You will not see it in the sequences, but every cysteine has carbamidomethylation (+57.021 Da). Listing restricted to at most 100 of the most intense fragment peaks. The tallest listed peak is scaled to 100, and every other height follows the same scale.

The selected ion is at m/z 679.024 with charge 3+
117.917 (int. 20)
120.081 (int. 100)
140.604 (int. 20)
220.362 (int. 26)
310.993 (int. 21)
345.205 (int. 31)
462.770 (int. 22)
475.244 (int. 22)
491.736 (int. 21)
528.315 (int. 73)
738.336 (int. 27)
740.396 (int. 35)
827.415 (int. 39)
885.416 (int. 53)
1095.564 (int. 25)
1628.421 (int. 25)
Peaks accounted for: 120.081 is immonium F, 491.736 is b8²⁺, 528.315 is y5, 738.336 is b6, 740.396 is y7, 827.415 is y8, 885.416 is b7, 1095.564 is b9
Candidate peptides:
1. KYSEMVFPILSPDPAVNK, 0.90
Monoisotopic mass: 2034.0496 Da; Share of listed intensity explained: 67%; Bonds covered: 7 of 17; Protein: Cytochrome f (petA, Q6YXL3); Order not shown by the fragments: K1-V6, P12-D13, P14-K18

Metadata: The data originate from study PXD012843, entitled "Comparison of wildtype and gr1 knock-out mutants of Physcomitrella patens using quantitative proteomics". Organism of origin: Physcomitrium patens. Experimental condition: material: protonema; treatment: low light; mixed genotypes: wild type background (plastid roGFP2 sensor line) and gr1 knockout. Proteolytic enzyme: trypsin. The instrument in this experiment was Q Exactive; ions were fragmented by HCD.